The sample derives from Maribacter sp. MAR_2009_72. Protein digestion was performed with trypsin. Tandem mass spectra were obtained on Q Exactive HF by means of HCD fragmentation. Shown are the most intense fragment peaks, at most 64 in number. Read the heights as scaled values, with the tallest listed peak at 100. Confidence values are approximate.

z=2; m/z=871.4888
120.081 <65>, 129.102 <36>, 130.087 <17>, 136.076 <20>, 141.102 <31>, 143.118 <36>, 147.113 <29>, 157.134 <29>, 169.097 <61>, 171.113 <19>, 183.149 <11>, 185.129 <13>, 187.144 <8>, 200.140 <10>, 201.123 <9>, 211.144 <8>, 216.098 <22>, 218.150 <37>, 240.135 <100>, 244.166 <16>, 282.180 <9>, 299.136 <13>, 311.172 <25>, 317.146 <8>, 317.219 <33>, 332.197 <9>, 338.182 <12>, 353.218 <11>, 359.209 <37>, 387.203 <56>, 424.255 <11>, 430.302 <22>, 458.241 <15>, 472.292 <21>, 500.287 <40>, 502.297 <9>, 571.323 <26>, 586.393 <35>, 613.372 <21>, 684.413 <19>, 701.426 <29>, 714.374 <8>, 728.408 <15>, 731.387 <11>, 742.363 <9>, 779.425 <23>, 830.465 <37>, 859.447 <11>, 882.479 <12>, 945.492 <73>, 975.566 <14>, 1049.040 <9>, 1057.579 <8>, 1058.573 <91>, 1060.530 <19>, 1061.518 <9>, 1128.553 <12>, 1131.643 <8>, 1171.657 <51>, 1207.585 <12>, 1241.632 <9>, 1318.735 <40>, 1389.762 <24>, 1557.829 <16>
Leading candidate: AIPAAFLLDEN[Deamidated]GVIVAK, probability 0.99
Elemental formula: C81H132N18O24
Calculated monoisotopic mass: 1740.9662 Da
Explained intensity: 75%
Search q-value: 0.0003
Matched peaks:
ion	m/z
int(PAA)	240.135
y10	1058.573
y9	945.492
imm F	120.081
int(PA)	169.097
int(PAAF)	387.203
y11	1171.657
y12	1318.735
int(PAAFL)	500.287
y8	830.465
y2	218.150
int(VA-CO)	143.118
y1-H2O	129.102
y6	586.393
y3	317.219
int(PA-CO)	141.102
y7	701.426
a2	157.134
y1	147.113
b6	571.323
y13	1389.762
y15^2+	779.425
y4	430.302
int(PAAFLL)	613.372
b7	684.413
int(VA)	171.113
y1-NH3	130.087
b2	185.129
int(IP-CO)	183.149
b4	353.218
b5	424.255
y2-H2O	200.140
b3	282.180
int(AFL)	332.197
y2-NH3	201.123
int(IP)	211.144